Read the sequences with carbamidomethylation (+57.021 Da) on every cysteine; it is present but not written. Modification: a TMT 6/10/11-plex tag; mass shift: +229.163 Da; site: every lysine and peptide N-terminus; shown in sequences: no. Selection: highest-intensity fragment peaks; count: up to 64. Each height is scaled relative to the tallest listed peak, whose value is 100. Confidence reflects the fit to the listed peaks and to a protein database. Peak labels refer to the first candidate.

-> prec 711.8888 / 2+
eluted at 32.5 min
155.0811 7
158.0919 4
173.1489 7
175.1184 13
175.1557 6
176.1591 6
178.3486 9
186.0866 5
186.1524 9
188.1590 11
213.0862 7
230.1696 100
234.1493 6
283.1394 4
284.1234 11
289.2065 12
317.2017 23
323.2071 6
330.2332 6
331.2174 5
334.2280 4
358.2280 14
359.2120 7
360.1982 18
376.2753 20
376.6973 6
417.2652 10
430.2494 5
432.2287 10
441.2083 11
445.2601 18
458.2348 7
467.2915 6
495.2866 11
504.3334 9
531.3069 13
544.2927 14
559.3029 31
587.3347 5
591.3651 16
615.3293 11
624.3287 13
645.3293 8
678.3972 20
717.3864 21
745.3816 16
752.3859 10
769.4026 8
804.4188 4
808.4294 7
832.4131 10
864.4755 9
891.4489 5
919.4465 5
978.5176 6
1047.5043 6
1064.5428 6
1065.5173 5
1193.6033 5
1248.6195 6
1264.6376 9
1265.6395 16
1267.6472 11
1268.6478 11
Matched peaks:
y1+	376.2753
y2+	504.3334
y3+	591.3651
y4+	678.3972
y5+	864.4755
y6+	978.5176
b1+	317.2017
b2+	445.2601
b3+	559.3029
b4+	745.3816
b5+	832.4131
b6+	919.4465
b7+	1047.5043
a1+	289.2065
a2+	417.2652
a3+	531.3069
a4+	717.3864
a5+	804.4188
a6+	891.4489
tag ion	230.1696
Peptide call: SQNWSSQK (confidence 99%)
Elemental formula: C56[13C]8H101N15[15N]2O19
Monoisotopic mass: 1421.7669 Da
Bond coverage: 7 of 7
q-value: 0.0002
Further peaks fit a co-eluting peptide: EANAPGPVPGER, charge 2, m/z 711.88; its peaks: y1+ 175.1184, b2+ 430.2494, y4+ 458.2348, b3+ 544.2927, b4+ 615.3293, b6+ 769.4026, y8+ 808.4294, y11+ 1064.5428

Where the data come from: Organisms in this study: Homo sapiens and Mus musculus. Cryo-pulverized tumors lysed in 8M urea, LysC/trypsin digested, TMT11 labelled, high-pH RP fractionated (96 to 25 fractions); Fe-NTA phosphopeptide enrichment; Easy-nLC 1200 with Orbitrap Fusion Lumos, HCD. Sample details: material: patient-derived xenograft tumor; clinical group: ER-positive breast cancer; fraction: 05. Digestion protease: trypsin. These are HCD spectra.